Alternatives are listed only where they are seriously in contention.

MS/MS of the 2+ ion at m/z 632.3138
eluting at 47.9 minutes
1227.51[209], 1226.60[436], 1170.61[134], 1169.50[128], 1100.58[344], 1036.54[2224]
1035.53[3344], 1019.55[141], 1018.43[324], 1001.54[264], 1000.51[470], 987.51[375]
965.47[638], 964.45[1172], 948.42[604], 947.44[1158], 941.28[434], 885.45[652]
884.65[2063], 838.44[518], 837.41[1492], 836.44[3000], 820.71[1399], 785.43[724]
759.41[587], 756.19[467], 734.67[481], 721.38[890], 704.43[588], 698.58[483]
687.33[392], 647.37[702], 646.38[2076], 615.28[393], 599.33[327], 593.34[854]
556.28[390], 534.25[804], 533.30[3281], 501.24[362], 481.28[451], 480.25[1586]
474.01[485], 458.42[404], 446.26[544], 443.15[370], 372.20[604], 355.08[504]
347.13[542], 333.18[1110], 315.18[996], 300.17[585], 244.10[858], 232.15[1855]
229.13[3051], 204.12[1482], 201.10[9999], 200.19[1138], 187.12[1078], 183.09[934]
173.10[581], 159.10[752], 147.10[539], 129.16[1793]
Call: DIAQDQLFEGK
Probability correct: 0.99
Alternative assignments: none
Formula: C55H86N14O20
Calculated monoisotopic mass: 1262.6143 Da
Bonds covered: 9 of 10
Protein: Ubiquitin carboxyl-terminal hydrolase 54 (Usp54, Q8BL06)
Residues: 965-975
Neutral mass: 1262.613 Da
Fragment assignments:
1227.51[209] unassigned, 1226.60[436] unassigned, 1170.61[134] unassigned, 1169.50[128] unassigned, 1100.58[344] b10-NH3, 1036.54[2224] y9 isotope
1035.53[3344] y9, 1019.55[141] y9-NH3 isotope, 1018.43[324] y9-NH3, 1001.54[264] unassigned, 1000.51[470] unassigned, 987.51[375] unassigned
965.47[638] y8 isotope, 964.45[1172] y8, 948.42[604] y8-NH3 isotope, 947.44[1158] y8-NH3, 941.28[434] unassigned, 885.45[652] unassigned
884.65[2063] unassigned, 838.44[518] unassigned, 837.41[1492] y7 isotope, 836.44[3000] y7, 820.71[1399] unassigned, 785.43[724] unassigned
759.41[587] unassigned, 756.19[467] unassigned, 734.67[481] unassigned, 721.38[890] y6, 704.43[588] y6-NH3, 698.58[483] unassigned
687.33[392] unassigned, 647.37[702] unassigned, 646.38[2076] unassigned, 615.28[393] unassigned, 599.33[327] unassigned, 593.34[854] y5
556.28[390] unassigned, 534.25[804] unassigned, 533.30[3281] unassigned, 501.24[362] unassigned, 481.28[451] y4 isotope, 480.25[1586] y4
474.01[485] unassigned, 458.42[404] unassigned, 446.26[544] unassigned, 443.15[370] unassigned, 372.20[604] unassigned, 355.08[504] unassigned
347.13[542] unassigned, 333.18[1110] y3, 315.18[996] y3-H2O, 300.17[585] b3, 244.10[858] unassigned, 232.15[1855] unassigned
229.13[3051] b2, 204.12[1482] y2, 201.10[9999] a2, 200.19[1138] unassigned, 187.12[1078] y2-NH3, 183.09[934] unassigned
173.10[581] unassigned, 159.10[752] unassigned, 147.10[539] y1, 129.16[1793] y1-H2O

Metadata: Source species: Mus musculus. Enzymatic digestion was performed using trypsin. Recorded with HCD fragmentation (instrument: Orbitrap Fusion). MS2 resolution: low (0.5 m/z tolerance).